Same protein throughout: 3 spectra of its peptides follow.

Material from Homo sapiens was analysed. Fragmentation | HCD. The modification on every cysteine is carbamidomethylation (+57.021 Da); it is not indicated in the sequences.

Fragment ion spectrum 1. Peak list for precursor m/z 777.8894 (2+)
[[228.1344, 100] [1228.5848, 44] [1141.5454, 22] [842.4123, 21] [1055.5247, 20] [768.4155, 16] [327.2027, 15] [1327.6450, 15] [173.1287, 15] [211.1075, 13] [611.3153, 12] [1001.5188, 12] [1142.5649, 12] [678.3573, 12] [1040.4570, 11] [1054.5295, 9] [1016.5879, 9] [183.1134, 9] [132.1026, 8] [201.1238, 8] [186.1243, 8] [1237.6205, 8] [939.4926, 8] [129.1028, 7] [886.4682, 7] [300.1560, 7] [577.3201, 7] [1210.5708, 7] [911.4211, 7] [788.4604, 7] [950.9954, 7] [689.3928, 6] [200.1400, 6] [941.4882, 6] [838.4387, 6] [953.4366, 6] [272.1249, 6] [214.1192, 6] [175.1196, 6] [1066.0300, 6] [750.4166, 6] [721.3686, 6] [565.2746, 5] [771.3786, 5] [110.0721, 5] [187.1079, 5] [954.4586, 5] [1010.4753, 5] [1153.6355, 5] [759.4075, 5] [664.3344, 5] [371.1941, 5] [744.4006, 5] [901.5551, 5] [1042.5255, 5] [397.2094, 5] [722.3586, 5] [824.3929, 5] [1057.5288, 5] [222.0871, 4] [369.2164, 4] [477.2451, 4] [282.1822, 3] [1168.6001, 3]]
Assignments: 132.1026 [y1]; 611.3153 [y6]; 838.4387 [y8]; 939.4926 [y9]; 1054.5295 [y10]; 1141.5454 [y11]; 1228.5848 [y12]; 1327.6450 [y13]; 664.3344 [y13++]; 228.1344 [b2]; 327.2027 [b3]; 1237.6205 [b12]; 300.1560 [y3-H2O]; 721.3686 [y7-H2O]; 722.3586 [y7-NH3]; 1210.5708 [y12-H2O]; 211.1075 [b2-NH3]; 397.2094 [b4-NH3]; 200.1400 [a2]; 173.1287 [internal TV-CO]; 183.1134 [internal TV-H2O]; 186.1243 [internal NV-CO]; 187.1079 [internal VS]; 201.1238 [internal TV]; 214.1192 [internal NV]; 110.0721 [immonium H]
Peptide candidates:
1. LNVSSDTVQHGVEGL, 99%

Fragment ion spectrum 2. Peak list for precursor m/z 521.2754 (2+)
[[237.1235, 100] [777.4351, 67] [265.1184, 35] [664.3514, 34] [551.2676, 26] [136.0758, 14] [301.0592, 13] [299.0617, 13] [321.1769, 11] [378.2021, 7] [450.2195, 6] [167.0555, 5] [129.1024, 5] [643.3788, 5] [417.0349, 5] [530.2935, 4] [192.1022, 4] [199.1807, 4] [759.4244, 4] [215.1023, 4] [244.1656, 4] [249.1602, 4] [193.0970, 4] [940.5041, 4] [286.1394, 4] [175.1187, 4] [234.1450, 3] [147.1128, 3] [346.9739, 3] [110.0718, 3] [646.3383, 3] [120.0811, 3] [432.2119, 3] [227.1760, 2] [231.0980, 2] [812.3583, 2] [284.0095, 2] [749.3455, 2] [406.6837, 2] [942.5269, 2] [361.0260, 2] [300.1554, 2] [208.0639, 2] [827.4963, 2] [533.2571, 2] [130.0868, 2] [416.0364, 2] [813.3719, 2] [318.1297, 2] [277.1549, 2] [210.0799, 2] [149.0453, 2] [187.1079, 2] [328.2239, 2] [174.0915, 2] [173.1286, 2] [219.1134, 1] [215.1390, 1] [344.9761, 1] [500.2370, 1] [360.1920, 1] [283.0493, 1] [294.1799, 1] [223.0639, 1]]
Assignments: 147.1128 [y1]; 234.1450 [y2]; 321.1769 [y3]; 450.2195 [y4]; 551.2676 [y5]; 664.3514 [y6]; 777.4351 [y7]; 940.5041 [y8]; 265.1184 [b2]; 378.2021 [b3]; 129.1024 [y1-H2O]; 130.0868 [y1-NH3]; 432.2119 [y4-H2O]; 533.2571 [y5-H2O]; 646.3383 [y6-H2O]; 759.4244 [y7-H2O]; 360.1920 [b3-H2O]; 237.1235 [a2]; 199.1807 [internal LL-CO]; 215.1390 [internal LT]; 227.1760 [internal LL]; 231.0980 [internal TE]; 249.1602 [internal YL-CO]; 277.1549 [internal YL]; 318.1297 [internal TES]; 328.2239 [internal LLT]; 136.0758 [immonium Y]
Peptide candidates:
1. TYLLTESSK, 99%

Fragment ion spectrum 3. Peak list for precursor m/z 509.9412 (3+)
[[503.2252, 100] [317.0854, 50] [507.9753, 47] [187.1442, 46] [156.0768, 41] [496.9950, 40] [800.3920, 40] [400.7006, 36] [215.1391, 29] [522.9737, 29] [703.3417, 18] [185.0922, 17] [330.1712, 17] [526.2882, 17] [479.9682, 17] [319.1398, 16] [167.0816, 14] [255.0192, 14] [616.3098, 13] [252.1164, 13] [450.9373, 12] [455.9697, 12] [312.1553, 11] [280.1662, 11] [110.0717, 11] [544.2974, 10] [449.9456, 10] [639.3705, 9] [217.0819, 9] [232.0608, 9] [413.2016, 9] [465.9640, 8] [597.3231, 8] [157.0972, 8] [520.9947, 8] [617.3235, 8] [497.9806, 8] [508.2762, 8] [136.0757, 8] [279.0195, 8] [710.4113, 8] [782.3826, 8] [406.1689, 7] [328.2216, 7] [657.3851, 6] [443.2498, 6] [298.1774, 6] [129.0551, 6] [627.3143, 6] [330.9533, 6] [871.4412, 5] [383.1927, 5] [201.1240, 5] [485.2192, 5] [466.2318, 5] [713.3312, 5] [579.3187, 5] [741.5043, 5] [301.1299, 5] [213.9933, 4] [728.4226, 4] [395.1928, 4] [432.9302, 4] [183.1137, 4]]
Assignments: 156.0768 [y1]; 319.1398 [y2]; 406.1689 [y3]; 503.2252 [y4]; 252.1164 [y4++]; 616.3098 [y5]; 703.3417 [y6]; 800.3920 [y7]; 400.7006 [y7++]; 215.1391 [b2]; 328.2216 [b3]; 544.2974 [b5]; 657.3851 [b6]; 728.4226 [b7]; 301.1299 [y2-H2O]; 485.2192 [y4-H2O]; 782.3826 [y7-H2O]; 526.2882 [b5-H2O]; 639.3705 [b6-H2O]; 710.4113 [b7-H2O]; 187.1442 [a2]; 157.0972 [internal PS-CO]; 167.0816 [internal PS-H2O]; 183.1137 [internal LS-H2O]; 185.0922 [internal PS]; 201.1240 [internal LS]; 217.0819 [internal SE]; 280.1662 [internal PSL-H2O]; 298.1774 [internal PSL]; 443.2498 [internal ILSE]; 110.0717 [immonium H]; 136.0757 [immonium Y]
Peptide candidates:
1. TILSELAPSLPSYH, 99%

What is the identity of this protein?
COMM domain-containing protein 2 (COMMD2, Q86X83).

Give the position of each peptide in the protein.
LNVSSDTVQHGVEGL (51-65), TYLLTESSK (66-74), TILSELAPSLPSYH (112-125).

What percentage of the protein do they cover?
19%, that is 38 of 199 residues.